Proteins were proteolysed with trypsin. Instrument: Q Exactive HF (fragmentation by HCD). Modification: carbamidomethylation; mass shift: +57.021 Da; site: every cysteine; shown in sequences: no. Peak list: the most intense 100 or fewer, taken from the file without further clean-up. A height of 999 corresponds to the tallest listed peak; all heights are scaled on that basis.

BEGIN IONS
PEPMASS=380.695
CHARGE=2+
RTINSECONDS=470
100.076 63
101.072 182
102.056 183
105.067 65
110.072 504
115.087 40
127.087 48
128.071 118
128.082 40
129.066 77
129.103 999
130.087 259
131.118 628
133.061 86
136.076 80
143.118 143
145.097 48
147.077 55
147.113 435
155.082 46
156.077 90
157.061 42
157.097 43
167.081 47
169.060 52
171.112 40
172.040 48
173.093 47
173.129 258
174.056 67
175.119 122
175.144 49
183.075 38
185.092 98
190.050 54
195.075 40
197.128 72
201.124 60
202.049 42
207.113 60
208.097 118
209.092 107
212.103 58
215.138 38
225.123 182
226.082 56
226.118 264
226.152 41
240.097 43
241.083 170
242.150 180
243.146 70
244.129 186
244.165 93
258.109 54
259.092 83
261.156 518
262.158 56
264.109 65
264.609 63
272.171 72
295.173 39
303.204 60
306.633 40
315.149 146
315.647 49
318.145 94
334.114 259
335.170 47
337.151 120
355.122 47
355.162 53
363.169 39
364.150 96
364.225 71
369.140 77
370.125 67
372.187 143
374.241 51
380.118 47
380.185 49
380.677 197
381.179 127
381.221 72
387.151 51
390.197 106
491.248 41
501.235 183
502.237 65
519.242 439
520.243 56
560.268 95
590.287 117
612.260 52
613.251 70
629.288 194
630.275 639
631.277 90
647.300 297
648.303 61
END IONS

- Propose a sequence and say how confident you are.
  - GIAEENK, probability 90%

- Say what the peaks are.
  - y1-H2O, 129.103
- y2, 261.156
- y4, 519.242
- y1, 147.113
- y1-NH3, 130.087
- y2-NH3, 244.129
- y4-H2O, 501.235
- imm(E), 102.056
- b3, 242.150
- parent-NH3 2+, 372.187
- a2, 143.118
- y3, 390.197
- y2-H2O, 243.146
- y4-H2O isotope, 502.237
- y2 isotope, 262.158
- y4 isotope, 520.243
- b2, 171.112

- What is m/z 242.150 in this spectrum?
  The m/z 242.150 peak is b3, meaning the first 3 residues (GIA), charge 1+.